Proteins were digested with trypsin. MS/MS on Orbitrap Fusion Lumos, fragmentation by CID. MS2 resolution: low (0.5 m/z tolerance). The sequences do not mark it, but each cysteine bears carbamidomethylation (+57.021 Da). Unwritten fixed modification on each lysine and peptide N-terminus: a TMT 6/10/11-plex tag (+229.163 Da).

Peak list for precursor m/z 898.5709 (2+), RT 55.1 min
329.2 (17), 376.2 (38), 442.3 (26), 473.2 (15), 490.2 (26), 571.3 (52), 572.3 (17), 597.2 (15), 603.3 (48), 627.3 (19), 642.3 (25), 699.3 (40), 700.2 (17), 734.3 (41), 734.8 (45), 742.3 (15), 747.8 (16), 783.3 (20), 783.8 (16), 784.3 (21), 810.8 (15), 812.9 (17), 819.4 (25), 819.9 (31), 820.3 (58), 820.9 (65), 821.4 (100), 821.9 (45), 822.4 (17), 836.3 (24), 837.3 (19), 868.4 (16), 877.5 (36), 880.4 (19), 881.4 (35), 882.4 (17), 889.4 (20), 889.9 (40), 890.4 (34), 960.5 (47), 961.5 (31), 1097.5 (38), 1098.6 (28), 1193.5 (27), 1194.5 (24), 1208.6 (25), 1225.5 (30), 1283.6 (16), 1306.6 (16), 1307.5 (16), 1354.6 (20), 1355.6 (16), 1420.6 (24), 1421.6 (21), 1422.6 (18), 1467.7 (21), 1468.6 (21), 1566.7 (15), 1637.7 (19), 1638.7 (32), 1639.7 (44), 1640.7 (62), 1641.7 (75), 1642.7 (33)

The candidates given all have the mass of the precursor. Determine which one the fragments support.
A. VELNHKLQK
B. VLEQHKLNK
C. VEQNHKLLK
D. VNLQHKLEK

B, that is, VLEQHKLNK.

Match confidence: firm
Fragment assignments: 376.2 y1+ | 490.2 y2+ | 603.3 y3+ | 960.5 y4+ | 1097.5 y5+ | 1225.5 y6+ | 1354.6 y7+ | 1467.7 y8+ | 734.8 y8++ | 329.2 b1+ | 442.3 b2+ | 571.3 b3+ | 699.3 b4+ | 836.3 b5+ | 1306.6 b7+ | 473.2 y2-NH3+ | 1208.6 y6-NH3+ | 819.4 b5-NH3+ | 889.9 precursor-H2O++ | 572.3 b3+ M+1 | 700.2 b4+ M+1 | 961.5 y4+ M+1 | 1098.6 y5+ M+1 | 1307.5 b7+ M+1 | 1355.6 y7+ M+1 | 1468.6 y8+ M+1